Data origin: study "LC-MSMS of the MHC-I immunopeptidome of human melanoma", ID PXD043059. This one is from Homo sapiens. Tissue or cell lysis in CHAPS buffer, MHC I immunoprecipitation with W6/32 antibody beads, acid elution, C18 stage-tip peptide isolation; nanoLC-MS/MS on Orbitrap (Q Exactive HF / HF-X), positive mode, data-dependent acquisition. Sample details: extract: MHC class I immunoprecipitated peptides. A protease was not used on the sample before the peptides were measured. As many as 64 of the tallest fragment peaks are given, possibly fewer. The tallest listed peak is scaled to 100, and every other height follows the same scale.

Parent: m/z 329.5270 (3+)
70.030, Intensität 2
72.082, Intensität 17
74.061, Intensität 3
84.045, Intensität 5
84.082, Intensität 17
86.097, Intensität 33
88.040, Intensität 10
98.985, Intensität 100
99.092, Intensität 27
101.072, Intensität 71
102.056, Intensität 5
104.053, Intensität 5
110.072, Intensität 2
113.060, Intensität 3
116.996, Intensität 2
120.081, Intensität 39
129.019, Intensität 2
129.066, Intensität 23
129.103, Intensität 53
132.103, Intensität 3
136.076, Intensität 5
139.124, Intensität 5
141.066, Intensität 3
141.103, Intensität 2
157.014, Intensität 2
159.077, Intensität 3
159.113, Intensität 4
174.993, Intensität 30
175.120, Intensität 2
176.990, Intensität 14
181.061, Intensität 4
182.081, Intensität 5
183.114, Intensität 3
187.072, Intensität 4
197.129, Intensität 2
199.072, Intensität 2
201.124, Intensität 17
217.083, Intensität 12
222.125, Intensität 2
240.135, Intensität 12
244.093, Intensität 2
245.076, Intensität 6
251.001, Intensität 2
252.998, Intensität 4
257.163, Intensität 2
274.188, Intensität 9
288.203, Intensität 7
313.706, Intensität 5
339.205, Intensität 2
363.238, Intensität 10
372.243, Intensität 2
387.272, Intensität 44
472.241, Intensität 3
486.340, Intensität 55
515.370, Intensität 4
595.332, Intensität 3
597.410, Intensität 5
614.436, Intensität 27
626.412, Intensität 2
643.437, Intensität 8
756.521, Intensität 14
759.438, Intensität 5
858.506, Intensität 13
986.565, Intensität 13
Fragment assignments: 274.19 (y2), 387.27 (y3), 486.34 (y4), 614.44 (y5), 372.24 (y6^2), 858.51 (y7), 129.07 (b2), 244.09 (b3), 257.16 (y2-17), 597.41 (y5-17), 363.24 (y6-18^2), 101.07 (a2), 986.57 (precursor), 472.24 (int. DEKV), 72.08 (imm V), 84.05 (imm E-18), 84.08 (imm K-17), 86.10 (imm L/I), 88.04 (imm D), 102.06 (imm E)
Plausible peptides:
- GADEKVLRV (secure)
Mods: none
Error: +3.6 ppm
Bond coverage: 6 of 8
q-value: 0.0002
Neutral mass: 985.559 Da
Stretches of unproven order: G1-A2, R8-V9